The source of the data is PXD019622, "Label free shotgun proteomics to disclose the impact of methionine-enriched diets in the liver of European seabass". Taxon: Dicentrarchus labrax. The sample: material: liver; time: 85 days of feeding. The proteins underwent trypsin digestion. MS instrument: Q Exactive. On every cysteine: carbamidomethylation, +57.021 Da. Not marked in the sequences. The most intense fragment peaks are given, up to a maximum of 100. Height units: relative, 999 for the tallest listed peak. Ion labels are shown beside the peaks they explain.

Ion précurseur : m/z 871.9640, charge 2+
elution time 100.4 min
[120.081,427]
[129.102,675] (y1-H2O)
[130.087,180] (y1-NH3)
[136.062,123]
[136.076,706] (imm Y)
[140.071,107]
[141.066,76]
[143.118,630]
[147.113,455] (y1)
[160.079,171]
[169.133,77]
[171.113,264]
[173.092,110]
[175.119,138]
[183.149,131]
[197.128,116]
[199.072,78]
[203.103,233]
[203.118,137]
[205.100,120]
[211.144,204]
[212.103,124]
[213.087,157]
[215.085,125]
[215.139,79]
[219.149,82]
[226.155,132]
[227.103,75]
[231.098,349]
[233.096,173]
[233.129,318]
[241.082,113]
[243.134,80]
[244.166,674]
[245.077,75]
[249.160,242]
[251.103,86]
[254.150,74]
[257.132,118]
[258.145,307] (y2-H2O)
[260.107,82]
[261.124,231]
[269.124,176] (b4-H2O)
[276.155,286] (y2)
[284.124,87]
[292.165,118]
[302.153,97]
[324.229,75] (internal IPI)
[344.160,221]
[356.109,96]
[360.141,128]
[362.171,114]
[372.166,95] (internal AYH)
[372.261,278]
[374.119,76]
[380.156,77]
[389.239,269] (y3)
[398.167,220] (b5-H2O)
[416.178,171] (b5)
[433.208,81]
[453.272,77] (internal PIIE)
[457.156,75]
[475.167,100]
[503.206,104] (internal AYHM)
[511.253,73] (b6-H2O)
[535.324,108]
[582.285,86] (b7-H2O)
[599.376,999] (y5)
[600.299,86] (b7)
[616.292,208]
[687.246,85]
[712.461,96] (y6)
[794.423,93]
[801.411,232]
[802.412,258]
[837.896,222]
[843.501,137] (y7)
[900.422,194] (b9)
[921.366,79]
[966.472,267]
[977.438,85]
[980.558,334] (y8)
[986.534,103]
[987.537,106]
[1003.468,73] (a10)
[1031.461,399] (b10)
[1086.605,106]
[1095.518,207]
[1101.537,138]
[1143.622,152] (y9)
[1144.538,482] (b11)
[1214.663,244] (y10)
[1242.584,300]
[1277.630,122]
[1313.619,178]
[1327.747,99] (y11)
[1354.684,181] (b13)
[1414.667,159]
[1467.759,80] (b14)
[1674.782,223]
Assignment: GGATEIAYHMIPIIEK
How sure: high
Alternatives: -
Modifications: none; Elemental formula: C79H127N19O23S; Mass error: +3.5 ppm; Explained intensity: 40%; Bond coverage: 10 of 15; Protein's organism: Dicentrarchus labrax; Observed mass: 1741.913 Da